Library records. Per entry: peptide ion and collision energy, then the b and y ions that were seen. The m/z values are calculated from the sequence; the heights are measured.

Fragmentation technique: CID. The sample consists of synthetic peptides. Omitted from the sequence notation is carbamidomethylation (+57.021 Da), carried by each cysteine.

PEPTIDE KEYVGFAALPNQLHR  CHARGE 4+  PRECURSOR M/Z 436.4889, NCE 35
175.12/57 "y1", 185.11/23 "y4^3", 211.11/13 "b3^2"
213.13/14 "y3^2", 223.13/3 "y5^3", 255.48/25 "y6^3"
258.14/10 "b2", 260.64/9 "b4^2", 277.16/10 "y4^2"
289.15/45 "b5^2", 293.17/49 "y7^3", 312.18/52 "y2"
316.85/60 "y8^3", 334.19/16 "y5^2", 340.53/392 "y9^3"
362.69/162 "b6^2", 382.71/999 "y6^2", 389.55/407 "y10^3"
398.21/398 "b7^2", 408.56/162 "y11^3", 421.21/54 "b3"
425.26/123 "y3", 439.25/15 "y7^2", 441.58/7 "y12^3"
474.77/905 "y8^2", 490.27/228 "b9^2", 495.94/13 "y13^3"
510.29/661 "y9^2", 520.28/107 "b4", 523.61/9 "b14^3"
553.32/32 "y4", 577.30/326 "b5", 583.83/147 "y10^2"
595.81/3 "b11^2", 612.34/89 "y11^2", 659.84/5 "b12^2"
667.36/29 "y5", 716.39/4 "b13^2", 724.37/256 "b6"
743.40/6 "y13^2", 764.42/19 "y6", 784.91/1 "b14^2"
795.40/78 "b7", 807.92/1 "y14^2", 866.44/66 "b8"
877.50/1 "y7", 948.54/1 "y8", 979.52/2 "b9"

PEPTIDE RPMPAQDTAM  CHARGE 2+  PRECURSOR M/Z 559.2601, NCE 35
150.06/1 "y1", 221.10/64 "y2", 254.16/102 "b2"
277.15/45 "b5^2", 322.14/48 "y3", 341.18/13 "b6^2"
385.20/148 "b3", 437.17/80 "y4", 449.22/201 "b8^2"
482.25/33 "b4", 484.73/999 "b9^2", 553.29/46 "b5"
565.23/9 "y5", 636.27/17 "y6", 681.35/114 "b6"
733.32/130 "y7", 796.38/90 "b7", 864.36/64 "y8"
897.42/162 "b8", 961.41/9 "y9", 968.46/282 "b9"

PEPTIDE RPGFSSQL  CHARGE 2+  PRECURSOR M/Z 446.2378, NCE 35
132.10/72 "y1", 254.16/197 "b2", 260.16/68 "y2"
273.15/6 "b5^2", 311.18/13 "b3", 316.66/56 "b6^2"
347.19/40 "y3", 380.69/999 "b7^2", 434.22/174 "y4"
458.25/201 "b4", 545.28/135 "b5", 581.29/7 "y5"
632.32/204 "b6", 638.31/113 "y6", 735.37/7 "y7"
760.37/717 "b7"

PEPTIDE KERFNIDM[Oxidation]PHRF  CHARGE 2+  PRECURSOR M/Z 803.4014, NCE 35
258.14/1 "b2", 322.19/5 "y2", 414.25/15 "b3"
452.24/2 "b7^2", 459.25/5 "y3", 466.23/1 "y7^2"
523.25/1 "y8^2", 556.30/57 "y4", 561.31/6 "b4"
574.28/1 "b9^2", 596.78/3 "y9^2", 642.81/102 "b10^2"
674.83/136 "y10^2", 675.36/136 "b5", 703.33/495 "y5"
720.86/121 "b11^2", 739.35/30 "y11^2", 788.44/21 "b6"
818.36/9 "y6", 903.47/999 "b7", 931.45/4 "y7"
1045.49/7 "y8", 1050.50/25 "b8", 1147.56/2 "b9"
1192.56/20 "y9", 1284.62/6 "b10", 1348.66/1 "y10"
1440.72/1 "b11", 1477.70/1 "y11"

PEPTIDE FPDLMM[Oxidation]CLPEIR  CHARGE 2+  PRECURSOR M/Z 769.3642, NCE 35
245.13/22 "b2", 288.20/279 "y2", 360.16/140 "b3"
394.21/3 "y6^2", 417.25/27 "y3", 467.73/13 "y7^2"
473.24/133 "b4", 514.30/999 "y4", 533.25/27 "y8^2"
589.79/37 "y9^2", 604.28/168 "b5", 627.38/186 "y5"
647.30/128 "y10^2", 695.83/576 "y11^2", 751.32/380 "b6"
787.41/370 "y6", 911.35/73 "b7", 934.45/465 "y7"
1024.43/387 "b8", 1065.49/448 "y8", 1121.48/14 "b9"
1178.57/142 "y9", 1250.53/227 "b10", 1293.60/209 "y10"
1363.61/103 "b11", 1390.65/19 "y11"

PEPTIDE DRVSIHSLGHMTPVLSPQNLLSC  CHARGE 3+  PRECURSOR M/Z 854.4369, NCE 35
266.08/66 "y2", 272.14/1 "b2", 286.16/5 "b5^2"
354.69/4 "b6^2", 371.20/3 "b3", 379.16/42 "y3"
398.21/6 "b7^2", 458.24/3 "b4", 483.26/5 "b9^2"
492.25/9 "y4", 551.79/47 "b10^2", 571.32/18 "b5"
606.29/12 "y5", 617.31/68 "b11^2", 667.84/207 "b12^2"
708.38/53 "b6", 716.36/27 "b13^2", 734.35/15 "y6"
765.90/434 "b14^2", 795.41/296 "b7", 822.44/688 "b15^2"
827.41/15 "y15^2", 831.40/240 "y7", 865.95/247 "b16^2"
908.49/30 "b8", 914.48/12 "b17^2", 918.43/196 "y8"
927.47/17 "y17^2", 965.52/25 "b9", 978.51/160 "b18^2"
996.00/9 "y18^2", 1031.52/51 "y9", 1035.53/171 "b19^2"
1052.54/5 "y19^2", 1092.07/508 "b20^2", 1102.58/14 "b10"
1130.59/6 "y10", 1145.59/6 "y21^2", 1148.62/999 "b21^2"
1192.13/203 "b22^2", 1223.64/1 "y22^2", 1227.64/75 "y11"
1233.62/23 "b11", 1328.69/13 "y12", 1334.66/21 "b12"
1431.72/3 "b13", 1459.73/5 "y13", 1530.78/7 "b14"
1596.79/1 "y14", 1643.87/4 "b15", 1653.81/2 "y15"
1730.90/1 "b16", 1956.01/1 "b18"

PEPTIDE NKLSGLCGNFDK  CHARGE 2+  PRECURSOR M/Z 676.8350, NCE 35
243.15/135 "b2", 262.14/39 "y2", 307.19/1 "b6^2"
356.23/250 "b3", 387.20/11 "b7^2", 409.21/36 "y3"
427.20/8 "y7^2", 443.26/93 "b4", 455.71/5 "y8^2"
499.22/23 "y9^2", 500.28/48 "b5", 523.25/15 "y4"
546.27/38 "b10^2", 555.77/24 "y10^2", 580.27/112 "y5"
603.78/16 "b11^2", 613.37/118 "b6", 619.81/120 "y11^2"
740.30/178 "y6", 773.40/61 "b7", 830.42/15 "b8"
853.39/75 "y7", 910.41/295 "y8", 944.46/31 "b9"
997.44/999 "y9", 1091.53/34 "b10", 1110.52/623 "y10"
1206.56/126 "b11"

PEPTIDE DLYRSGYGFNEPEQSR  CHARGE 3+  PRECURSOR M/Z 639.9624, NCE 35
229.12/21 "b2", 262.15/56 "y2", 308.66/272 "y5^2"
318.16/1 "b5^2", 373.18/33 "y6^2", 390.21/44 "y3"
392.18/9 "b3", 428.20/12 "b7^2", 430.20/97 "y7^2"
456.71/27 "b8^2", 503.73/41 "y8^2", 519.25/46 "y4"
530.25/235 "b9^2", 532.24/75 "y9^2", 548.28/59 "b4"
587.27/214 "b10^2", 613.78/25 "y10^2", 616.30/999 "y5"
635.31/2 "b5", 651.79/759 "b11^2", 685.80/41 "y12^2"
692.34/52 "b6", 700.32/8 "b12^2", 745.35/154 "y6"
763.85/40 "y13^2", 764.84/22 "b13^2", 828.87/72 "b14^2"
845.38/179 "y14^2", 855.40/135 "b7", 859.39/150 "y7"
872.38/25 "b15^2", 901.93/2 "y15^2", 912.42/92 "b8"
1006.46/4 "y8", 1059.49/163 "b9", 1063.48/10 "y9"
1173.53/40 "b10", 1302.57/91 "b11"